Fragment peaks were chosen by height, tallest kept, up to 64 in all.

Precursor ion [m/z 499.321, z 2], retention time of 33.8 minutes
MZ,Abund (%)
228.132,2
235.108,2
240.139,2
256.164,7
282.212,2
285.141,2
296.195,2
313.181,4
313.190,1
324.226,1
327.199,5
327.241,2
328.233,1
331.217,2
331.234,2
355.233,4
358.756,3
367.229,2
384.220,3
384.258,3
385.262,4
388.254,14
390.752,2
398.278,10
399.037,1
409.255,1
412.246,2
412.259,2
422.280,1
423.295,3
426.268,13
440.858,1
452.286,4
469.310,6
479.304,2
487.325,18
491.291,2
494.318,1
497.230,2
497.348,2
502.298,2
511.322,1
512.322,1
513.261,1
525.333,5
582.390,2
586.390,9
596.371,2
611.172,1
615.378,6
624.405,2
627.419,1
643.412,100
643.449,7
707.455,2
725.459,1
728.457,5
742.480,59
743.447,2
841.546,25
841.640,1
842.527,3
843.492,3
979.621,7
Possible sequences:
- GVVVGVVGIAK, probability 0.99
Modifications: none
Molecular formula: C46H84N12O12
Monoisotopic mass: 996.6332 Da
Intensity explained: 61%
From protein: Electron transfer flavoprotein-ubiquinone oxidoreductase (fzeA, A0A0H3C7Z9)
Residues the ladder does not order: G1-V2, I9-K11
Marked peaks: [(331.234, "y3"), (388.254, "y4"), (487.325, "y5"), (586.390, "y6"), (643.412, "y7"), (742.480, "y8"), (841.546, "y9"), (256.164, "b3"), (355.233, "b4"), (511.322, "b6"), (725.459, "y8-NH3")]

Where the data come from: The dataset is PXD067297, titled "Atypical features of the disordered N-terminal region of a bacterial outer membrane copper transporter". Material from Caulobacter vibrioides NA1000 was analysed. Sample details: strain: NA1000; medium: PYE. Cleaved with trypsin. Acquired on timsTOF Pro.